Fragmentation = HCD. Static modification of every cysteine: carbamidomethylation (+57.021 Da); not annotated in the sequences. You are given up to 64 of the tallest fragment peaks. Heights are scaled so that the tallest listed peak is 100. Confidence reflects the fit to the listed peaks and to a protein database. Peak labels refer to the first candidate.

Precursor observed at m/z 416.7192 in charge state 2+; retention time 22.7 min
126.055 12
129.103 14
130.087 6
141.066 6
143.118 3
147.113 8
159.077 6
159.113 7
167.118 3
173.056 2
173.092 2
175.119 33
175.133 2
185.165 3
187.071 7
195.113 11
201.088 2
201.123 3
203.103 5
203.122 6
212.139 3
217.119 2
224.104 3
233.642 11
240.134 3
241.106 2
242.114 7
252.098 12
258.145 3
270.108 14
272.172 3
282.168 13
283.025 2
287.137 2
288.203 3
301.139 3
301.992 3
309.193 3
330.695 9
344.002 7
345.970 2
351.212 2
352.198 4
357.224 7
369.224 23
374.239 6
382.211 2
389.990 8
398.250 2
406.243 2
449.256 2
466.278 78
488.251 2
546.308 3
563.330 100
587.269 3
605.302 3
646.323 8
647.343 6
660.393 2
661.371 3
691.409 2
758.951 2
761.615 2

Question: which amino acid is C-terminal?
Arginine [R].

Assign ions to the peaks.
175.12,y1
272.17,y2
369.22,y3
466.28,y4
233.64,y4^2
563.33,y5
282.17,y5^2
330.70,y6^2
173.06,b1
270.11,b2
351.21,y3-18
352.20,y3-17
546.31,y5-17
252.10,b2-18
242.11,a2
167.12,int PP-28
195.11,int PP

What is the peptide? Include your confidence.
- (carb)-Q(deam)PPPPPR, high, 99%